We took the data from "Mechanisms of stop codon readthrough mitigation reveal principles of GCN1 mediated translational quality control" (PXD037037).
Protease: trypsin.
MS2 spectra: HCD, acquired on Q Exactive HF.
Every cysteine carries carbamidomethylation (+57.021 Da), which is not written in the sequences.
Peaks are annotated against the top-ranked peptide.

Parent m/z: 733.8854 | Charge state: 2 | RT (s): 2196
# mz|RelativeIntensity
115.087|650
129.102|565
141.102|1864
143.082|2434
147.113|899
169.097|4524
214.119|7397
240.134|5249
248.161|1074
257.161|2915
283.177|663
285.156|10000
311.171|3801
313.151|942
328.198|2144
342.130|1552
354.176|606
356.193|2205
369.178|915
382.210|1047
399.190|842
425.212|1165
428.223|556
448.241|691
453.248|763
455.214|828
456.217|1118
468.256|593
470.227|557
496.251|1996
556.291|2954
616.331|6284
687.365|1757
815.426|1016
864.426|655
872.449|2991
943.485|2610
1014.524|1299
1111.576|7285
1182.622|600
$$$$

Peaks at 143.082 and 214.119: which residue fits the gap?
Measured gap 71.037 versus residue mass 71.037: a match to alanine (A).

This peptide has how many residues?
18 residues in total.

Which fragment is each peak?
[(147.113, "y1 +K"), (248.161, "y2 +T"), (448.241, "y4 +AE"), (616.331, "y6 +PA"), (687.365, "y7 +A"), (815.426, "y9 +GA"), (872.449, "y10 +G"), (943.485, "y11 +A"), (1014.524, "y12 +A"), (1111.576, "y13 +P"), (556.291, "y13^2+"), (1182.622, "y14 +A"), (143.082, "b2 +AA"), (214.119, "b3 +A"), (285.156, "b4 +A"), (356.193, "b5 +A"), (453.248, "b6 +P"), (129.102, "y1-18"), (115.087, "a2"), (257.161, "a4"), (328.198, "a5"), (141.102, "internal-AP-28"), (169.097, "internal-AP"), (240.134, "internal-AAP"), (311.171, "internal-AAAP"), (354.176, "internal-PAAGG"), (369.178, "internal-PAAE"), (425.212, "internal-PAAGGA"), (470.227, "internal-PAAET")]

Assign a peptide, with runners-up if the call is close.
AAAAAPAAGGAAPAAETK (secure)

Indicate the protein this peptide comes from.
Large ribosomal subunit protein P1 (rplp-1, P91913, Caenorhabditis elegans), residues 75 to 92.

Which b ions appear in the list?
b2, b3, b4, b5 and b6.

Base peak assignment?
It is b4 at m/z 285.156: the first 4 residues (AAAA), charge 1+.

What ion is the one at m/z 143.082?
The annotation at m/z 143.082 is b2, which stands for the first 2 residues (AA), charge 1+.